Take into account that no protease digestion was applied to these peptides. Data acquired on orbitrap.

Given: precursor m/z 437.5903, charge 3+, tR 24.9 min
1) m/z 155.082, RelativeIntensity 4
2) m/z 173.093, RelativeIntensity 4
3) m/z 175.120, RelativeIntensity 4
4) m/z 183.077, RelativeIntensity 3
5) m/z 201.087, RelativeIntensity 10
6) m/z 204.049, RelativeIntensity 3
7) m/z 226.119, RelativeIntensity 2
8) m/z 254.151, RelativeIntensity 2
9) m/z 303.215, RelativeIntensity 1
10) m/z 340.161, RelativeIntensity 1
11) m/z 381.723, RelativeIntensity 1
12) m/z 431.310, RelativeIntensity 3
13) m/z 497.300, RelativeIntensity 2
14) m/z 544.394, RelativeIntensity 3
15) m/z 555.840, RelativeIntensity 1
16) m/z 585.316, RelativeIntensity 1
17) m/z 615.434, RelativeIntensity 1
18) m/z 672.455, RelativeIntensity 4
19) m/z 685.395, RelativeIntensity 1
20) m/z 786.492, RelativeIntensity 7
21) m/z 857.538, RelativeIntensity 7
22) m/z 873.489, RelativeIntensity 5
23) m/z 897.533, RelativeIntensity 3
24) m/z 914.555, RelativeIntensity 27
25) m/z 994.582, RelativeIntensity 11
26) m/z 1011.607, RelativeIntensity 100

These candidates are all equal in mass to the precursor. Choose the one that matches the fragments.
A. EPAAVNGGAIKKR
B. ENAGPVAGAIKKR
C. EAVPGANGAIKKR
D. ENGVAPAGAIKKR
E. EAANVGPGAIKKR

C. Matched b and y ions per candidate: 6 for A, 6 for B, 12 for C, 6 for D and 8 for E.

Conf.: 0.99
Fragment ions:
ion	m/z
y1	175.120
y2	303.215
y3	431.310
y4	544.394
y5	615.434
y6	672.455
y7	786.492
y8	857.538
y9	914.555
y10	1011.607
y11++	555.840
b2	201.087
y9-NH3	897.533
y10-NH3	994.582
b2-H2O	183.077
a2	173.093
internal-PG	155.082
internal-PGA	226.119
internal-VPG	254.151
internal-PGAN	340.161